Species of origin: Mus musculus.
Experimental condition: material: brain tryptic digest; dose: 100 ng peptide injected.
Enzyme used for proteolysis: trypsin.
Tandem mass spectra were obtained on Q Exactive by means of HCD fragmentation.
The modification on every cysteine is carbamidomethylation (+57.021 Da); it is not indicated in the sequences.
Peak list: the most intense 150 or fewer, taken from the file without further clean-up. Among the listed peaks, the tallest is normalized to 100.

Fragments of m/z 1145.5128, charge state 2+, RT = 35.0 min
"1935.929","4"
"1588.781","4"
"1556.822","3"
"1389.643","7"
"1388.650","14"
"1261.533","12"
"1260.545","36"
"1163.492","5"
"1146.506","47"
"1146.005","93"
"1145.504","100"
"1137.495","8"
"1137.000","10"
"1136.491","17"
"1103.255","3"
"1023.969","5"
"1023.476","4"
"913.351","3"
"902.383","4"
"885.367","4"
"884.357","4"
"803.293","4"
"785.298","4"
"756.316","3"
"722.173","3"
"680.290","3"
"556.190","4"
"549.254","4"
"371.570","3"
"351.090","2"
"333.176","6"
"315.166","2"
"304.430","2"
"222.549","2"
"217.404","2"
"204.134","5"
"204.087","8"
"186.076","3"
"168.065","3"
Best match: EDAEEQTVKPGPEEAMSEEGK
Estimated confidence: very high
PTMs: none; Calculated monoisotopic mass: 2288.9955 Da; Mass error: +6.8 ppm; Intensity explained: 88%; Backbone bonds with an ion: 10 of 20; Protein: Microtubule-associated protein 1A (Map1a, Q9QYR6); Residues: 1036-1056; Neutral mass: 2289.011 Da; Order not shown by the fragments: E1-D2, A3-Q6, G11-A15, S17-E18, G20-K21
Interpreted peaks:
ion	m/z
y2	204.134
y3-H2O	315.166
y3	333.176
y5	549.254
b5-H2O	556.190
y6	680.290
b7-H2O	785.298
b7	803.293
b8-H2O	884.357
b8-NH3	885.367
b8	902.383
y19^2	1023.476
y19^2+i	1023.969
parent-H2O^2	1136.491
parent-H2O^2+i	1137.000
parent-H2O^2+2i	1137.495
parent^2	1145.504
parent^2+i	1146.005
parent^2+2i	1146.506
y11	1163.492
y12	1260.545
y13	1388.650
y13+i	1389.643
y15	1588.781